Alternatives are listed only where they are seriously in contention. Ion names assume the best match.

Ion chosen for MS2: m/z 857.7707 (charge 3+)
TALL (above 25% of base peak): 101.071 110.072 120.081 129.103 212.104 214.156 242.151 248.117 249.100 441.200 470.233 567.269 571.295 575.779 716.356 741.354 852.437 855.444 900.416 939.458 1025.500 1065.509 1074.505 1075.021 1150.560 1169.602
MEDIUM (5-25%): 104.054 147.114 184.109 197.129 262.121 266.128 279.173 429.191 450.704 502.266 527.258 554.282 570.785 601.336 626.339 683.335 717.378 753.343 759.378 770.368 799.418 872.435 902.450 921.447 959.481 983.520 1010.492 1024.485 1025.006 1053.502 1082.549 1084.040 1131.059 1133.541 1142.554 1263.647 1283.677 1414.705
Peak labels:
- 279.17: y2 +FI
- 855.44: y7
- 1169.60: y10 +ADK
- 266.13: b2 +QH
- 429.19: b3 +Y
- 770.37: b6 +INN
- 626.34: y5-NH3
- 741.35: y6-NH3
- 248.12: b2-H2O
- 249.10: b2-NH3
- 753.34: b6-NH3
- 900.42: b7-NH3
- 450.70: b7-NH3++
- 570.79: b9-H2O++
- 1025.01: b17-NH3++
- 101.07: a1
- 104.05: Imm-M
- 110.07: Imm-H
- 120.08: Imm-F
- 1025.50: b17-NH3++ isotope
Best hit: QHYINNFLQMLADKPDHINFI (0.90)
Mods: none
Molecular formula: C118H175N31O32S
Theoretical neutral mass: 2570.2740 Da
Backbone bonds with an ion: 6 of 20
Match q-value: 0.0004
From protein: Radical SAM protein (C3Y92_20455, A0A4P6HR62)
Neutral mass: 2570.290 Da
Order not fixed by the main ion series: Q1-H2, I4-N6, F7-L11, A12-K14, P15-N19, F20-I21
Probable second peptide in the scan: QITDLLDAAGMKYHVYDETIPNPTDENVHK (4+, m/z 857.67): y1 147.11, b2 242.15, y8 939.46, y9 1053.50, y10 1150.56, y11 1263.65

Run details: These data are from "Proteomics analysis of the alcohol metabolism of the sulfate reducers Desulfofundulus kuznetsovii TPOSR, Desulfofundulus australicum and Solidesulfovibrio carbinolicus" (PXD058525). Sample details: material: cells; genotype: wild type; treatment: electron donor: methanol; dose: 20 mM; medium: sulfate basal medium with cobalt and vitamin B12; time: mid-exponential phase. Digest: trypsin. Instrument: Orbitrap Exploris 480 (fragmentation by HCD).